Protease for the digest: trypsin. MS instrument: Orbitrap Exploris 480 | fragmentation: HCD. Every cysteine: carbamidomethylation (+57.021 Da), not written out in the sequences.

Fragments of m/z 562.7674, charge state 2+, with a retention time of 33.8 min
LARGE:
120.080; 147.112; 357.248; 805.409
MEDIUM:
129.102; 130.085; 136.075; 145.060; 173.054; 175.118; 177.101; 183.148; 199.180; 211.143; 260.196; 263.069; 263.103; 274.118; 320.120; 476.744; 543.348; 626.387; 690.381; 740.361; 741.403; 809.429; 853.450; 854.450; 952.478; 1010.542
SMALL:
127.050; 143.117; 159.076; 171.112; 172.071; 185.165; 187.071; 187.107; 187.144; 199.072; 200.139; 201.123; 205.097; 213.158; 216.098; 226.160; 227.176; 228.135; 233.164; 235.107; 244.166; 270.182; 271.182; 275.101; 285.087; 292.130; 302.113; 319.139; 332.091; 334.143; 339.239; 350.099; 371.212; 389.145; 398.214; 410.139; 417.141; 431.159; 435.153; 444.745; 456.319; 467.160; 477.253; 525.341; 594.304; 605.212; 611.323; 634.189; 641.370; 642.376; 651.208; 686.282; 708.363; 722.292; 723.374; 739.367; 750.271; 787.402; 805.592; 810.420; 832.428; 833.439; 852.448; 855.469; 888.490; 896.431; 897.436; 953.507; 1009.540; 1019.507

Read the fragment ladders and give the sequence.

A neutral mass of 1123.520 Da follows from the precursor at m/z 562.7674 with charge 2+.

y series read C-terminus first; origin at water plus a proton (19.018):
y1 147.112: +128.094 = K
y2 260.196: +113.084 = L/I
y3 357.248: +97.052 = P
y4 456.319: +99.071 = V
y5 543.348: +87.029 = S
y6 690.381: +147.033 = M(+15.99)
y7 805.409: +115.028 = D
y8 952.478: +147.069 = F
What remains between the final y ion and the whole peptide (MH+)? 172.05 = a gap that fits D + G (order open)

b ladder from the N-terminus, baseline proton = 1.007:
b2 173.054: +172.047 = a gap that fits D + G (order open)
b3 320.120: +147.066 = F
b4 435.153: +115.033 = D

These singly charged ions give only part of the sequence: {172.047}FDM[+15.9949]SVPLK. Each L may be isoleucine.

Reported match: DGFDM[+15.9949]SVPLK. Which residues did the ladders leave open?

172.047 = DG (calculated 172.048)
Total: 1123.522 Da calculated, 1123.520 Da from the precursor.

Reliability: 0.99
Fragment assignments: 120.080 -> immonium F | 129.102 -> y1-H2O | 130.085 -> y1-NH3 | 145.060 -> a2 | 147.112 -> y1 | 173.054 -> b2 | 177.101 -> GF-CO internal | 183.148 -> PL-CO internal | 187.107 -> SV internal | 205.097 -> GF internal | 211.143 -> PL internal | 235.107 -> FD-CO internal | 260.196 -> y2 | 263.069 -> DM[+15.9949] internal | 263.103 -> FD internal | 292.130 -> a3 | 302.113 -> b3-H2O | 320.120 -> b3 | 332.091 -> DM[+15.9949]S-H2O internal | 334.143 -> M[+15.9949]SV internal | 339.239 -> y3-H2O | 350.099 -> DM[+15.9949]S internal | 357.248 -> y3 | 410.139 -> FDM[+15.9949] internal | 417.141 -> b4-H2O | 435.153 -> b4 | 444.745 -> y8-CH4SO^2 | 456.319 -> y4 | 467.160 -> GFDM[+15.9949] internal | 476.744 -> y8^2 | 525.341 -> y5-H2O | 543.348 -> y5 | 626.387 -> y6-CH4SO | 651.208 -> b6-H2O | 690.381 -> y6 | 750.271 -> b7-H2O | 787.402 -> y7-H2O | 805.409 -> y7 | 952.478 -> y8